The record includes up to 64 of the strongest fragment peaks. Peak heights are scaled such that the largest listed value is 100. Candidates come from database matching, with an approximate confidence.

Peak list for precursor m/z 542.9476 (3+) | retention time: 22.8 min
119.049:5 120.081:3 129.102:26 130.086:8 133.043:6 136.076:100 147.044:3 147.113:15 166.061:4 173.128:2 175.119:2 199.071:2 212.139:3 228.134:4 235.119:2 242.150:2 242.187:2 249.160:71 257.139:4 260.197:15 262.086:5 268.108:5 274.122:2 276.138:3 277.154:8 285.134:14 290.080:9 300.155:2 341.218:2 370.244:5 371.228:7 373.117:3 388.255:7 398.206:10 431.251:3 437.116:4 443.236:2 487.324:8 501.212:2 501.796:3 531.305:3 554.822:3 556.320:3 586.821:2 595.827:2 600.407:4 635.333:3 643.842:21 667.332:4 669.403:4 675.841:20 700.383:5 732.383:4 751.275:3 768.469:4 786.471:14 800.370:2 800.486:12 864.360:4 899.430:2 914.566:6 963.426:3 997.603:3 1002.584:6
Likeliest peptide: YIC[Carbamidomethyl]EM[Oxidation]KGEIVQLK
Match confidence: 99%
Could also be: nothing close
Formula: C71H119N17O22S2 | Calculated mass: 1625.8157 Da | Precursor mass error: +3.2 ppm | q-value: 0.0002 | Protein: DUF1911 domain-containing protein (Cthe_2855, A3DJC5) | Residues: 21-33 | Protein's organism: Acetivibrio thermocellus
Peaks accounted for: y1-H2O 129.10; y1-NH3 130.09; C(cam) immonium 133.04; Y immonium 136.08; y1 147.11; int. VQ 228.13; int. QL 242.15; y2-H2O 242.19; a2 249.16; y2 260.20; int. C[Carbamidomethyl]E-CO 262.09; int. IC[Carbamidomethyl] 274.12; int. M[Oxidation]K 276.14; b2 277.15; int. C[Carbamidomethyl]E 290.08; int. GEI 300.16; int. IVQ 341.22; y3-H2O 370.24; y3-NH3 371.23; y3 388.26; int. C[Carbamidomethyl]EM[Oxidation] 437.12; y4 487.32; y9^2 531.31; y10-H2O^2 586.82; y10^2 595.83; y5 600.41; y11-CH4SO^2 643.84; y11-NH3^2 667.33; y11^2 675.84; y12-CH4SO^2 700.38; y12^2 732.38; y7 786.47; y8 914.57; b8-CH4SO 963.43; y9-CH4SO 997.60

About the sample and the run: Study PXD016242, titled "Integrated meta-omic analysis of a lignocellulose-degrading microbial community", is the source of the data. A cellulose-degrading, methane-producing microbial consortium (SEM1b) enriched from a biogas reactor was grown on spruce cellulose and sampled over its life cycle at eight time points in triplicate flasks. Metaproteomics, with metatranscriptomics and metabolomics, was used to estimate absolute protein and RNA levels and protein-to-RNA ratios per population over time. Experimental condition: organism: SEM1b microbial consortium (Ruminiclostridium thermocellum, Coprothermobacter proteolyticus, Methanothermobacter thermautotrophicus and others); material: cells from culture; medium: spruce cellulose medium; time: 23 h. Protease for the digest: trypsin. Acquisition details: instrument Q Exactive, fragmentation HCD.